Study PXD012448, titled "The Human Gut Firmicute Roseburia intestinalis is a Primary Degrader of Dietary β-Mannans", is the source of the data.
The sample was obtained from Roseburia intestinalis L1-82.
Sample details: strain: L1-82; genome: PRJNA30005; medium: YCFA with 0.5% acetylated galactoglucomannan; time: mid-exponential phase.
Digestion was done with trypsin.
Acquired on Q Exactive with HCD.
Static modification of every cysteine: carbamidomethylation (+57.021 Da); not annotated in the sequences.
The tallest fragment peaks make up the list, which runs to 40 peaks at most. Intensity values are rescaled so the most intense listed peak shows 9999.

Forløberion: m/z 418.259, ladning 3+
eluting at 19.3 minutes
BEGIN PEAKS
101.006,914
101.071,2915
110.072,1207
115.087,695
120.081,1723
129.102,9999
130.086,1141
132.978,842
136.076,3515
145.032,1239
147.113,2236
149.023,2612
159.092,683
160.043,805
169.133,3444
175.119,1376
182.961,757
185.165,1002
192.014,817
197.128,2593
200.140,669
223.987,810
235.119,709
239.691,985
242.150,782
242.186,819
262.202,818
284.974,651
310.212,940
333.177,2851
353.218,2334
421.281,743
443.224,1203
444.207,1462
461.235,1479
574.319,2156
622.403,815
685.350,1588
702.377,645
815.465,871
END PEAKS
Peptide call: LKPVLQIQGEK
Match probability: 0.99
PTMs: none | Elemental formula: C57H101N15O16 | Explained intensity: 49% | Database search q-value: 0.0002 | Source protein: DegV domain-containing protein (RIL182_01630, C7G7Z9) | Location: 184-194 | Species: Roseburia intestinalis | Observed mass: 1251.755 Da
Annotated peaks:
101.071: imm Q
129.102: y1-18
130.086: y1-17
147.113: y1
242.186: b2
310.212: PVL internal
333.177: y3
421.281: b4-17
443.224: y4-18
444.207: y4-17
461.235: y4
574.319: y5
685.350: y6-17
702.377: y6
815.465: y7